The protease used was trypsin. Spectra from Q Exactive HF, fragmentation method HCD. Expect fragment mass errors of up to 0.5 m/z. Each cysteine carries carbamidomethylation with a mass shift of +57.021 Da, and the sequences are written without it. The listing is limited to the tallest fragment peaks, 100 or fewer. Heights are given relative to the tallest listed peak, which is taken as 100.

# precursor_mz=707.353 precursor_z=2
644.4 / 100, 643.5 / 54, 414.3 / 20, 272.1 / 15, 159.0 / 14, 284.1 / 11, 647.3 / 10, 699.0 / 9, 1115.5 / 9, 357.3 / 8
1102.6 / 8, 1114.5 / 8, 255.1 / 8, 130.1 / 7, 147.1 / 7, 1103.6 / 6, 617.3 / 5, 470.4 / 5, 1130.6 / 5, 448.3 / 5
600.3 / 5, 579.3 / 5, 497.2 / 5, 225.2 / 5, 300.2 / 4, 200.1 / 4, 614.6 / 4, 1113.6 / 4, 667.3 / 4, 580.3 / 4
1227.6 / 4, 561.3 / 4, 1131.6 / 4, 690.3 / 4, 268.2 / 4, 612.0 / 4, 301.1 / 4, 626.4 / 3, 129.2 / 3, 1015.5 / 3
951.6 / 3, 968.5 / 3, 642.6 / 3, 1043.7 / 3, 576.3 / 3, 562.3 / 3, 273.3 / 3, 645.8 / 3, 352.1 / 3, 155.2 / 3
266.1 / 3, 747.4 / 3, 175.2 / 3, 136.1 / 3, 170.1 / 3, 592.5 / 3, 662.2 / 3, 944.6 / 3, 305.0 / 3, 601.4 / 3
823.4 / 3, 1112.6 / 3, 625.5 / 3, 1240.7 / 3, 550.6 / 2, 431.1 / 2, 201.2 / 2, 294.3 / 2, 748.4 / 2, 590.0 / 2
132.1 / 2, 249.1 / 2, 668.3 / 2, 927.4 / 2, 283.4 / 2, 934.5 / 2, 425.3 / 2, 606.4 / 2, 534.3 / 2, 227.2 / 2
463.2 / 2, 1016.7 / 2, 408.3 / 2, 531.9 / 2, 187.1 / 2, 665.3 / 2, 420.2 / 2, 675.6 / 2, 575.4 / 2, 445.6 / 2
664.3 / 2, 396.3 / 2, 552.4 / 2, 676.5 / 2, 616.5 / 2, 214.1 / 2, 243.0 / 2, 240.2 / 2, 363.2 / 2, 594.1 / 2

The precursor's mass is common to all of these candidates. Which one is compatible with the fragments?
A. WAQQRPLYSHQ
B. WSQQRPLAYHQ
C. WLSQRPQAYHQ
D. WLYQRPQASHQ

Which one? D, WLYQRPQASHQ. Counting the matched b and y ions gives 9 for A, 6 for B, 9 for C and 13 for D.

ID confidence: 0.99
Interpreted peaks: 136.1 is Imm-Y, 147.1 is y1, 266.1 is y2-H2O, 272.1 is a2, 284.1 is y2, 300.2 is b2, 425.3 is y4-NH3, 463.2 is b3, 667.3 is y6, 668.3 is y6 iso1, 747.4 is b5, 823.4 is y7, 934.5 is y8-NH3, 944.6 is a7, 951.6 is y8, 1043.7 is b8, 1112.6 is b9-H2O, 1113.6 is b9-NH3, 1114.5 is y9, 1130.6 is b9, 1131.6 is b9 iso1, 1227.6 is y10